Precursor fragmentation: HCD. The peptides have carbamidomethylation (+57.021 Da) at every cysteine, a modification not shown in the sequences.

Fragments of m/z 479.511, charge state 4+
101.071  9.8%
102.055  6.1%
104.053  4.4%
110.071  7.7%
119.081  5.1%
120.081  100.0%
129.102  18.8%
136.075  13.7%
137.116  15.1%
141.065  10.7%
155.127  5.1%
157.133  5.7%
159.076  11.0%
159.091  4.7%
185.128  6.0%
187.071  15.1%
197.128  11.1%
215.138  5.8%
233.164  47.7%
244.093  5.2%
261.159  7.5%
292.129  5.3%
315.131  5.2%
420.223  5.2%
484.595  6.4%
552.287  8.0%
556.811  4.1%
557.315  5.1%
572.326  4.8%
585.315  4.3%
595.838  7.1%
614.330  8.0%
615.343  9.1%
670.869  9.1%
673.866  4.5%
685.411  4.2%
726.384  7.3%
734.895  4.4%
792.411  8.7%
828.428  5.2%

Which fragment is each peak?
  292.13 y2 +WS
  420.22 y3 +K
  556.81 y9(2+)
  614.33 y10(2+) +D
  670.87 y11(2+) +L
  734.90 y12(2+) +Q
  792.41 y13(2+) +D
  552.29 y14(3+) +A
  261.16 b2 +FI
  726.38 y12-17(2+)
  233.16 a2
  157.13 IA-28 internal
  159.08 AD-28 internal
  185.13 IA internal
  187.07 AD internal
  244.09 DQ internal
  315.13 ADQ internal
  101.07 Imm-Q
  110.07 Imm-H
  120.08 Imm-F
  159.09 Imm-W
  557.32 y9(2+) isotope

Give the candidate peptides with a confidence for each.
FIADQLDHLNVTKKWS
Estimated probability: 99%

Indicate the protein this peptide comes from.
Large ribosomal subunit protein mL63 (MRPL57, Q9BQC6), residues 87 to 102.